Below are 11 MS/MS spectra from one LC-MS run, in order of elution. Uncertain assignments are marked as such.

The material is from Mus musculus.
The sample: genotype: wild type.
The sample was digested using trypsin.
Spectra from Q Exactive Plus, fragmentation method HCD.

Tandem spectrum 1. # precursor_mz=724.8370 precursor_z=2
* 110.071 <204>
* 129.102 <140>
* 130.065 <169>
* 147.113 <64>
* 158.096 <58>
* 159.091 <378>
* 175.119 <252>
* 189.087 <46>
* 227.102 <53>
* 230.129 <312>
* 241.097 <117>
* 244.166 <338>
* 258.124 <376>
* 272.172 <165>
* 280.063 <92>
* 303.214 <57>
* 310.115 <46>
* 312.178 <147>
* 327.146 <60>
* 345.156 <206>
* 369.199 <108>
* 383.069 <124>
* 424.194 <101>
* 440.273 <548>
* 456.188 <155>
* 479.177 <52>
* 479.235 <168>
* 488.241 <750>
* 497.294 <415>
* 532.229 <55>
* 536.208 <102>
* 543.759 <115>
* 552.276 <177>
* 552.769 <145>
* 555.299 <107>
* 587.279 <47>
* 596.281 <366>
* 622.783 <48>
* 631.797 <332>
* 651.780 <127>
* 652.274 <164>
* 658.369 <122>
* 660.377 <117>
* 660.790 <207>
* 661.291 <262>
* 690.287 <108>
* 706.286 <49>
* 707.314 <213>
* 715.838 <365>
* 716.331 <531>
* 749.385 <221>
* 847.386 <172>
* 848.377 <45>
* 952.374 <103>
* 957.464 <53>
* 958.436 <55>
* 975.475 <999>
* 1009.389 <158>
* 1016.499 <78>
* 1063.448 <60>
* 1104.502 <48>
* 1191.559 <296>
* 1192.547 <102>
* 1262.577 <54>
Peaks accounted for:
110.071 → immonium H
129.102 → y1-H2O
147.113 → y1
159.091 → immonium W
227.102 → int(EP)
230.129 → a2
258.124 → b2
303.214 → y2
310.115 → int(H[Carbamidomethyl]D)
327.146 → b3-H2O
345.156 → b3
440.273 → y3
456.188 → b4-H2O
479.235 → y7-H2O++
488.241 → y7++
536.208 → int(PEH[Carbamidomethyl]D)
543.759 → y8-H2O++
555.299 → y4
587.279 → y9-H2O++
596.281 → y9++
631.797 → y10++
651.780 → b10++
715.838 → precursor-H2O++
749.385 → y5
957.464 → y7-H2O
975.475 → y7
1191.559 → y9
1262.577 → y10
Best match: WASEPEH[Carbamidomethyl]DHRK (prob. 0.70)
Measured neutral mass: 1447.659 Da

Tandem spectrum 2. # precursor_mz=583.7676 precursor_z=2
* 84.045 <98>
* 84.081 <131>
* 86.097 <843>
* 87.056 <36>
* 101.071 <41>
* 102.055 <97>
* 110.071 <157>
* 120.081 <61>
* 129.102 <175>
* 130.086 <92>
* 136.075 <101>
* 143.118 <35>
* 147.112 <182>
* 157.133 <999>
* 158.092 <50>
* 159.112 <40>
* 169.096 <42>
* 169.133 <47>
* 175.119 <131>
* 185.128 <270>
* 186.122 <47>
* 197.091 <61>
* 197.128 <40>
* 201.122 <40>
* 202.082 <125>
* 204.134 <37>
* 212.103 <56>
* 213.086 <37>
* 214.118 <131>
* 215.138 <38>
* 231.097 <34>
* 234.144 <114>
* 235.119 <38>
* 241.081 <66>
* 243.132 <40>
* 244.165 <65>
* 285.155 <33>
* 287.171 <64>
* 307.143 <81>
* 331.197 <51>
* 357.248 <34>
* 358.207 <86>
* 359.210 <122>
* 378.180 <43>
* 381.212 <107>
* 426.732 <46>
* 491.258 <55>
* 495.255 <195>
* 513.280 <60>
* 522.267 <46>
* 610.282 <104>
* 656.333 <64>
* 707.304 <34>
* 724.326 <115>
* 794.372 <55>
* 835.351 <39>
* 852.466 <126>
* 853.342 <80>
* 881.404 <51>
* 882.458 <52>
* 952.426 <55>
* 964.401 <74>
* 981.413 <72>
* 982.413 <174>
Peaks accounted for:
84.045 → immonium E-H2O
84.081 → immonium K-NH3
86.097 → immonium L/I
87.056 → immonium N
102.055 → immonium E
120.081 → immonium F
129.102 → y1-H2O
130.086 → y1-NH3
147.112 → y1
157.133 → a2
185.128 → b2
215.138 → int(IE-CO)
234.144 → y2
243.132 → int(IE)
381.212 → y3
495.255 → y4
610.282 → y5
707.304 → y6-NH3
724.326 → y6
835.351 → y7-H2O
964.401 → y8-H2O
982.413 → y8
Best match: AIEENN[Deamidated]NFSK (prob. 0.90)
Theoretical neutral mass: 1165.5251 Da; Share of listed intensity explained: 60%; Bond coverage: 7 of 9; Measured neutral mass: 1165.521 Da

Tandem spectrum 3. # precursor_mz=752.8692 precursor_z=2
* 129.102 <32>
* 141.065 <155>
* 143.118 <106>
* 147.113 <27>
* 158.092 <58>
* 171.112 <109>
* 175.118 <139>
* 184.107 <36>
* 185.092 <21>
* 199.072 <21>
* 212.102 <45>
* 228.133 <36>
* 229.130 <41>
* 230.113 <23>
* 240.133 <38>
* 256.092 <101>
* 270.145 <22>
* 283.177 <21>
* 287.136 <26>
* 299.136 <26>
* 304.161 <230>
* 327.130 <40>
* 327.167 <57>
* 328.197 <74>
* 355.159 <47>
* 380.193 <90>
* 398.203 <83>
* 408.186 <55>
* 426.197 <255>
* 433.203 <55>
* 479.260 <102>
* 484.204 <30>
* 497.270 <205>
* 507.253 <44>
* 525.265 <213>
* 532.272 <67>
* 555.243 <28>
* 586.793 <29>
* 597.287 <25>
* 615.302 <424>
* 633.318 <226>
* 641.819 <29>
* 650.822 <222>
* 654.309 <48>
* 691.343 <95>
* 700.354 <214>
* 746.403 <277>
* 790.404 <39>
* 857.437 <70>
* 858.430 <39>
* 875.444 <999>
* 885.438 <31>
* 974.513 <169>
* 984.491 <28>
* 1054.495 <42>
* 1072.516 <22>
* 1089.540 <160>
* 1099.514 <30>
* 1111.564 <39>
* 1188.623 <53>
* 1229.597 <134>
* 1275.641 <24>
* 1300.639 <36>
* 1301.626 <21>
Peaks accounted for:
143.118 → a2
158.092 → y1-NH3
171.112 → b2
175.118 → y1
228.133 → b3
287.136 → y2-NH3
304.161 → y2
433.203 → y3
532.272 → y4
615.302 → y5-H2O
633.318 → y5
746.403 → y6
857.437 → y7-H2O
875.444 → y7
974.513 → y8
1089.540 → y9
Best match: VAGM[Carbamidomethyl]DVELTVEER (prob. 0.50) / [Carbamidomethyl]-VAGMDVELTVEER (prob. 0.25)
The doubt is over which residue is modified.
Measured neutral mass: 1503.724 Da

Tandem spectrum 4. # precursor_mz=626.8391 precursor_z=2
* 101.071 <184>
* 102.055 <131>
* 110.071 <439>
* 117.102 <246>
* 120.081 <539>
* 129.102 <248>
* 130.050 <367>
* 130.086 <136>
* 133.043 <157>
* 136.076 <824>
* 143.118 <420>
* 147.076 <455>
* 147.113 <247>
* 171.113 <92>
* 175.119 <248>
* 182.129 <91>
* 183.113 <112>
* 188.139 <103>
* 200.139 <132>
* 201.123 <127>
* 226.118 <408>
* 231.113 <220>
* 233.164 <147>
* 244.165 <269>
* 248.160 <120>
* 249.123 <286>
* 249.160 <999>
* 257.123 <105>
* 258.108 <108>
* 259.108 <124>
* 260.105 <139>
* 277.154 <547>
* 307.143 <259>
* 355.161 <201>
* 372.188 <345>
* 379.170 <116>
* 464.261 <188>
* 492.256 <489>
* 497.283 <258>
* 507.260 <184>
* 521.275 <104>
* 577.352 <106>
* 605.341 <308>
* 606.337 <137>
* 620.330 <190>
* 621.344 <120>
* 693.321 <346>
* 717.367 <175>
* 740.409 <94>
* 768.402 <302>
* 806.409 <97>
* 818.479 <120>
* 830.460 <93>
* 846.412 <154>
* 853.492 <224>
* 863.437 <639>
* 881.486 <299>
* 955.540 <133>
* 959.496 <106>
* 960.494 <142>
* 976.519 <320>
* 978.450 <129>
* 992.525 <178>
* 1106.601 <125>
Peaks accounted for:
101.071 → immonium Q
110.071 → immonium H
130.050 → y1-NH3
136.076 → immonium Y
147.076 → y1
183.113 → int(SL-H2O)
201.123 → int(SL)
226.118 → int(PQ)
249.160 → a2
257.123 → y2-H2O
258.108 → y2-NH3
277.154 → b2
355.161 → y3-NH3
372.188 → y3
379.170 → int(PH[Carbamidomethyl]S)
492.256 → int(LPH[Carbamidomethyl]S)
717.367 → int(PH[Carbamidomethyl]SLPQ)
740.409 → a6
768.402 → b6
846.412 → y7-NH3
853.492 → a7
863.437 → y7
881.486 → b7
959.496 → y8-NH3
976.519 → y8
1106.601 → b9
Best match: IYLPH[Carbamidomethyl]SLPQQ (prob. 0.70)
Measured neutral mass: 1251.664 Da

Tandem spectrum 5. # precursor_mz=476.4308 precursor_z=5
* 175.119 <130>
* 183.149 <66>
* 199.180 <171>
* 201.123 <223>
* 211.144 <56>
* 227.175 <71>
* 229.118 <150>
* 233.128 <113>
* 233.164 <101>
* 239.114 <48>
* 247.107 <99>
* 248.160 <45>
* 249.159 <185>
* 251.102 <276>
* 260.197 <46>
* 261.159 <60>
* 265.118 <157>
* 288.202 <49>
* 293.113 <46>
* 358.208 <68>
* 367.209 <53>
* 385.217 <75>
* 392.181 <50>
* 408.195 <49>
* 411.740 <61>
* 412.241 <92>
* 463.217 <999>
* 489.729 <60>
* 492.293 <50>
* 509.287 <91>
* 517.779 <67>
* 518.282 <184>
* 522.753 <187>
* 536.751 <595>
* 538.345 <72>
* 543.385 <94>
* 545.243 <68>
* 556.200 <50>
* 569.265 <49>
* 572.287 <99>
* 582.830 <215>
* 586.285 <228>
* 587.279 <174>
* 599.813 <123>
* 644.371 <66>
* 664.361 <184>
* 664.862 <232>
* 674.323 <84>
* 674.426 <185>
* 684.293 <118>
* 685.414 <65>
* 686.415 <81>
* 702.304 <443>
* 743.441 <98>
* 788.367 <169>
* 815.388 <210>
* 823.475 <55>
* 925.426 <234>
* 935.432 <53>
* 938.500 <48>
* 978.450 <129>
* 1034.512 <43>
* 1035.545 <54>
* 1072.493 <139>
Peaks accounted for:
201.123 → int(VE-CO)
229.118 → int(VE)
239.114 → int(HT)
248.160 → y2
265.118 → int(EY-CO)
293.113 → int(EY)
367.209 → y3-H2O
385.217 → y3
392.181 → int(VEY)
408.195 → y7++
463.217 → b8++
489.729 → y8++
536.751 → b9++
545.243 → y9-H2O++
569.265 → y5-H2O
586.285 → b10++
587.279 → y5
684.293 → y6-H2O
702.304 → y6
815.388 → y7
925.426 → b8
978.450 → y8
1072.493 → b9
Best match: HNFRPGTDFVVEYIDSN[Deamidated]HTK at M+1 (prob. 0.85)
Theoretical neutral mass: 2376.1135 Da; Share of listed intensity explained: 50%; Bond coverage: 9 of 19; From protein: Neurofascin (Nfasc, Q810U3); Taxon: Mus musculus; Measured neutral mass: 2377.118 Da (M+1 peak)

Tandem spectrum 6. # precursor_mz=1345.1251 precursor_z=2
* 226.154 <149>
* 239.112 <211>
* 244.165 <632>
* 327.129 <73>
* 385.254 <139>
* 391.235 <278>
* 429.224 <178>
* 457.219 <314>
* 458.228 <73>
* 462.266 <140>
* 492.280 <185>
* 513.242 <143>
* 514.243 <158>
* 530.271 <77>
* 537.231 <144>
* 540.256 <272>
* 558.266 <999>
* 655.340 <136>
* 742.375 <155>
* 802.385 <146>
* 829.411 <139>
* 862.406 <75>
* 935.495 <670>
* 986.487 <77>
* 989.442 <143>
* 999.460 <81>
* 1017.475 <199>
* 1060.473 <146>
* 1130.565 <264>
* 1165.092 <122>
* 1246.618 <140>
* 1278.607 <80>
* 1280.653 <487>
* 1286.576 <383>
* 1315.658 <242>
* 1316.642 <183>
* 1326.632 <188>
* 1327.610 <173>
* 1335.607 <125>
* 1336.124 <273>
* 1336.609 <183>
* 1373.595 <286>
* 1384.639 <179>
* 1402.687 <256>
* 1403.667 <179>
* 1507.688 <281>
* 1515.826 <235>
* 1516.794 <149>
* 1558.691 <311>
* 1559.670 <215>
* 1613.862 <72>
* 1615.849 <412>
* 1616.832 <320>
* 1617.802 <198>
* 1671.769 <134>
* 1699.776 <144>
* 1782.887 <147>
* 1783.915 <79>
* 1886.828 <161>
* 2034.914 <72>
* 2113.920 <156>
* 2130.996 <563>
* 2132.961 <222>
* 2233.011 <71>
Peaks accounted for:
226.154 → y2-H2O
239.112 → int(HT)
244.165 → y2
391.235 → y3
429.224 → a4
457.219 → b4
492.280 → y4
530.271 → a5
540.256 → b5-H2O
558.266 → b5
655.340 → y5
742.375 → y6
802.385 → b7
829.411 → y7
989.442 → y8
999.460 → b9-H2O
1017.475 → b9
1060.473 → y9
1130.565 → b10
1286.576 → y11
1315.658 → b12
1335.607 → precursor-H2O++
1336.124 → precursor-NH3++
1373.595 → y12
1384.639 → b13-H2O
1402.687 → b13
1558.691 → y14
1671.769 → y15
1699.776 → b16
1886.828 → y17
2113.920 → y19-NH3
2130.996 → y19
Best match: ATFHTPFSQLGQSPEAC[Carbamidomethyl]SSYTFPK at M+1 (prob. 0.99)
Theoretical neutral mass: 2687.2326 Da; Share of listed intensity explained: 57%; Bond coverage: 15 of 23; From protein: Enoyl-CoA delta isomerase 2 (Eci2, Q9WUR2); Taxon: Mus musculus; Measured neutral mass: 2688.236 Da (M+1 peak)

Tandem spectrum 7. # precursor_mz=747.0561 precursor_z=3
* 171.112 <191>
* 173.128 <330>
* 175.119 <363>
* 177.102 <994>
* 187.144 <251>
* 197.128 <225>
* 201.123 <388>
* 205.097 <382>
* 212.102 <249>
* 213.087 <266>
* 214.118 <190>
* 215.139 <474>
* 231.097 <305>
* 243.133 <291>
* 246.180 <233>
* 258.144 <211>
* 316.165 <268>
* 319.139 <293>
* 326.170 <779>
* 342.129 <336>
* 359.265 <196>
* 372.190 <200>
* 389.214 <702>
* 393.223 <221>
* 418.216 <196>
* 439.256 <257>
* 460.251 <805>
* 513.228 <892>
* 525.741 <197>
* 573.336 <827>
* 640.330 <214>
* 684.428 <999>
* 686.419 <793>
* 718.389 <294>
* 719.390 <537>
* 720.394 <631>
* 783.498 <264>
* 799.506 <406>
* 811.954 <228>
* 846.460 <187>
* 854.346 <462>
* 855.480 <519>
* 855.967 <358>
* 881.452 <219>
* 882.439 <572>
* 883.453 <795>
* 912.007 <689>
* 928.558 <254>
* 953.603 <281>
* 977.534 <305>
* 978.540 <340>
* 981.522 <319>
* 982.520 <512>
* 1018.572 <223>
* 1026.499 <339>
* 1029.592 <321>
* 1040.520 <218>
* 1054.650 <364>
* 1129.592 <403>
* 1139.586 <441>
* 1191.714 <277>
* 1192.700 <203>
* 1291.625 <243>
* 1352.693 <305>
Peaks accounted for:
215.139 → a2
243.133 → b2
258.144 → y2-NH3
342.129 → int(DPE)
372.190 → y3-NH3
389.214 → y3
460.251 → y4
513.228 → int(PNSVD)
573.336 → y5
640.330 → b6
686.419 → y6
799.506 → y7
1029.592 → y9
Best match: LEPNSVDPEN[Deamidated]ITEILIANQK at M+1 (prob. 0.75) / LEPN[Deamidated]SVDPENITEILIANQK at M+1 (prob. 0.10) / LEPNSVDPENITEILIANQK at M+2 (prob. 0.05)
A deamidated peptide is hard to tell from a heavier isotope of the unmodified one.
From protein: BDNF/NT-3 growth factors receptor (Ntrk2, P15209); Taxon: Mus musculus; Measured neutral mass: 2238.146 Da (M+1 peak)

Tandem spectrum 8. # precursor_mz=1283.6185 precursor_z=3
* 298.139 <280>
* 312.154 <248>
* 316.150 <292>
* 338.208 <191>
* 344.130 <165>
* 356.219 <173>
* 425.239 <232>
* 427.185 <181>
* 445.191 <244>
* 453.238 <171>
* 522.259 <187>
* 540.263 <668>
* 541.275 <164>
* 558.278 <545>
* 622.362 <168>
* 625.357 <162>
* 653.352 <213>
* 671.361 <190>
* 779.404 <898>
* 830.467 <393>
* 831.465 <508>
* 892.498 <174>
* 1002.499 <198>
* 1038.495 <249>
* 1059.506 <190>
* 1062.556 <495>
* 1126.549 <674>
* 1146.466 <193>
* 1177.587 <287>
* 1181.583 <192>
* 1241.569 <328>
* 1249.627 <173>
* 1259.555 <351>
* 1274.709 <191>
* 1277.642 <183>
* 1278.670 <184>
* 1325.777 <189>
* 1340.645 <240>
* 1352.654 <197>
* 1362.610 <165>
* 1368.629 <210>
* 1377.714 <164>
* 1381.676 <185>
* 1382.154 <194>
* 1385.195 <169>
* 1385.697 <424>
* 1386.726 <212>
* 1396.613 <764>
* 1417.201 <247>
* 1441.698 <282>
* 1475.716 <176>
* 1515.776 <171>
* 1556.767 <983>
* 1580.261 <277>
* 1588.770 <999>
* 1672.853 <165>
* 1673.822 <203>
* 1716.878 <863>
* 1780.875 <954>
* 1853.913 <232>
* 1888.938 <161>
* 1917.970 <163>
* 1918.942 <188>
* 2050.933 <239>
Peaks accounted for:
298.139 → int(LDS-H2O)
316.150 → int(LDS)
338.208 → b3-H2O
344.130 → int(PMD)
356.219 → b3
453.238 → b4-H2O
540.263 → b5-H2O
558.278 → b5
653.352 → b6-H2O
671.361 → b6
779.404 → y7
892.498 → y8
1062.556 → y10-CH4SO
1126.549 → y10
1177.587 → y11-CH4SO
1241.569 → y11
1249.627 → y22++
1340.645 → y12
1381.676 → y24++
1385.195 → y25-CH4SO++
1385.697 → y25-CH4SO++ isotope
1417.201 → y25++
1441.698 → y13
1580.261 → y28-NH3++
1588.770 → y28++
1716.878 → y16-CH4SO
1780.875 → y16
1917.970 → y17
Best match: ELLDSLPMDAYTHGC[Carbamidomethyl]ILHPELTVDSM[Oxidation]IPAYATTR at M+2 (prob. 0.90)
Theoretical neutral mass: 3845.8314 Da; Share of listed intensity explained: 54%; Bond coverage: 14 of 33; From protein: Ganglioside-induced differentiation-associated protein 1 (Gdap1, O88741); Taxon: Mus musculus; Measured neutral mass: 3847.834 Da (M+2 peak)

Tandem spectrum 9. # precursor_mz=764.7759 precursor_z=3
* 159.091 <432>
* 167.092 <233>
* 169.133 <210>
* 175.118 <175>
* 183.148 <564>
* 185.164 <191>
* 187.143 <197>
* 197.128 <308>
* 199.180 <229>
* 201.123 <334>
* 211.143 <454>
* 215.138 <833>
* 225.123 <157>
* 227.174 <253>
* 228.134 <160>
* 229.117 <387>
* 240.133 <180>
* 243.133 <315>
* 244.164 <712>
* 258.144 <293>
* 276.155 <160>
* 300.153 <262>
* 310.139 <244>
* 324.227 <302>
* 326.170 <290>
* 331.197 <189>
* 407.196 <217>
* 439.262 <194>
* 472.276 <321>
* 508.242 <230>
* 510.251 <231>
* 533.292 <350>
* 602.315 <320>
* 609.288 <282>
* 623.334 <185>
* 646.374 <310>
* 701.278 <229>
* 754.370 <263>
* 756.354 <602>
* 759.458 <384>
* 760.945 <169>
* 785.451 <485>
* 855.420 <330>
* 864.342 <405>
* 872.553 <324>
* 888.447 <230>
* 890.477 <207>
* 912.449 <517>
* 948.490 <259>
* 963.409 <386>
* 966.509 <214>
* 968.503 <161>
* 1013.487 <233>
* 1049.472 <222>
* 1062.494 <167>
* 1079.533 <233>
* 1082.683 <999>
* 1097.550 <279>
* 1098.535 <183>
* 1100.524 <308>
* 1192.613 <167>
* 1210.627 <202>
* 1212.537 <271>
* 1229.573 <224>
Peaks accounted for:
215.138 → a2
225.123 → b2-H2O
243.133 → b2
244.164 → y2
258.144 → y5-H2O++
324.227 → int(IPL)
326.170 → b3-H2O
331.197 → y3
510.251 → int(MALH[Carbamidomethyl])
533.292 → y5
646.374 → y6
759.458 → y7
760.945 → y13++
948.490 → b8-H2O
966.509 → b8
1079.533 → b9-H2O
1082.683 → y10
1097.550 → b9
1192.613 → b10-H2O
1210.627 → b10
Best match: ELTLMALH[Carbamidomethyl]MIPLILLTTSPK (prob. 0.90)
Theoretical neutral mass: 2291.2997 Da; Share of listed intensity explained: 36%; Bond coverage: 10 of 19; Measured neutral mass: 2291.306 Da

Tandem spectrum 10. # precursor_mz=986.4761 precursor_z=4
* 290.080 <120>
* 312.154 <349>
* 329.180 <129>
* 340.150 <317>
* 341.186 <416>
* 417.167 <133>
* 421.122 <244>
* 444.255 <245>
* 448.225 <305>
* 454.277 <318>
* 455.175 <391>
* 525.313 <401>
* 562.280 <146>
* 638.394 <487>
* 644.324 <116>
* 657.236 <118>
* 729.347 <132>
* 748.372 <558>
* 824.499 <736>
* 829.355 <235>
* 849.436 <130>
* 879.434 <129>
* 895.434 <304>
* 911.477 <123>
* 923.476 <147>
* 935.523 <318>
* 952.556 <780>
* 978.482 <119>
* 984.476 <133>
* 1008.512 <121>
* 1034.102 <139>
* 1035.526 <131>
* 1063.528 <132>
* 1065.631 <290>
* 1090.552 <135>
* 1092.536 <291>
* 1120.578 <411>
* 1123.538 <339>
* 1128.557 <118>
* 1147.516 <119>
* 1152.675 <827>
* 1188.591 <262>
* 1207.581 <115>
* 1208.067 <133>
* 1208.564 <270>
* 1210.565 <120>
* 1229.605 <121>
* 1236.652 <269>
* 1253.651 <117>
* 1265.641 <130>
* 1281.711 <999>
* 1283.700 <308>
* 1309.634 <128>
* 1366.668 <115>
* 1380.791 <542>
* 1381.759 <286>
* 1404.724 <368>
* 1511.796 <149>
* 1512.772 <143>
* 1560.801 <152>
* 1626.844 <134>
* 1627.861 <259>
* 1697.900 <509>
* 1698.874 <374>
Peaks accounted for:
290.080 → int(C[Carbamidomethyl]E)
329.180 → int(SLQ)
340.150 → b3-H2O
341.186 → y3
421.122 → int(C[Carbamidomethyl]EM)
454.277 → y4
455.175 → b4-H2O
525.313 → y5
638.394 → y6
657.236 → b6-H2O
824.499 → y8
849.436 → y16++
935.523 → y9-NH3
952.556 → y9
1065.631 → y10
1152.675 → y11
1229.605 → y23-H2O++
1281.711 → y12
1380.791 → y13
1511.796 → y14
1626.844 → y15
1627.861 → y15 isotope
1697.900 → y16
Best match: EEVDSDIQNLSHVTSAC[Carbamidomethyl]EMVADMVESLQSVLALGHK at M+1 (prob. 0.85)
Theoretical neutral mass: 3940.8493 Da; Share of listed intensity explained: 51%; Bond coverage: 13 of 35; From protein: Huntingtin (Htt, P42859); Taxon: Mus musculus; Measured neutral mass: 3941.875 Da (M+1 peak)

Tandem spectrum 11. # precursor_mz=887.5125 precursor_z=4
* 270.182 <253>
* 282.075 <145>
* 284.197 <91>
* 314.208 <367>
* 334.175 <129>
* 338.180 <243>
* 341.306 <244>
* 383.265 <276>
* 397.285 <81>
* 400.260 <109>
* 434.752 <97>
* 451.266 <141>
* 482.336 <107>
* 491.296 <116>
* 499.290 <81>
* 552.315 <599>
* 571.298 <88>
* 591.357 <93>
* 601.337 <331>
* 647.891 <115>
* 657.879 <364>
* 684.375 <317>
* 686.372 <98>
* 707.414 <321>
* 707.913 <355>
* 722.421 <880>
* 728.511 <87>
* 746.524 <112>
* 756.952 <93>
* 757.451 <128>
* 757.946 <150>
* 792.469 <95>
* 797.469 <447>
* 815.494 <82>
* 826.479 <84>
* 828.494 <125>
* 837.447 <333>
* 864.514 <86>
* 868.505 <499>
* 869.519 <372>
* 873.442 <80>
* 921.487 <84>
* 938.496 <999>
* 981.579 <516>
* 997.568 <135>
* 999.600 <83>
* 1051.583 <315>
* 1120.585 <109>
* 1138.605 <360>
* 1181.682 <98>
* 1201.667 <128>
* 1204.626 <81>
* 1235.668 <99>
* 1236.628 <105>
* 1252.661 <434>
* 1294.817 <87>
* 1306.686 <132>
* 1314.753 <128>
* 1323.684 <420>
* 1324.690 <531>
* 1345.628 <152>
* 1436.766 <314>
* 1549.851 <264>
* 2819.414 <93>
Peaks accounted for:
270.182 → int(GLV)
284.197 → int(GII)
314.208 → b3
334.175 → int(IYG)
338.180 → y2
383.265 → int(LVVA)
451.266 → y3
552.315 → y4
722.421 → y6
837.447 → y7
938.496 → y8
997.568 → b10
1051.583 → y9
1120.585 → y10-H2O
1138.605 → y10
1181.682 → b12
1252.661 → y11
1306.686 → y12-NH3
1323.684 → y12
1324.690 → y12 isotope
1436.766 → y13
1549.851 → y14
Best match: SIIPVVM[Oxidation]AGIIAIYGLVVAVLIANSLTDGITLYR at M+2 (prob. 0.90)
Theoretical neutral mass: 3544.0354 Da; Share of listed intensity explained: 51%; Bond coverage: 15 of 33; From protein: V-type proton ATPase 16 kDa proteolipid subunit c (Atp6v0c, P63082); Taxon: Mus musculus; Measured neutral mass: 3546.021 Da (M+2 peak)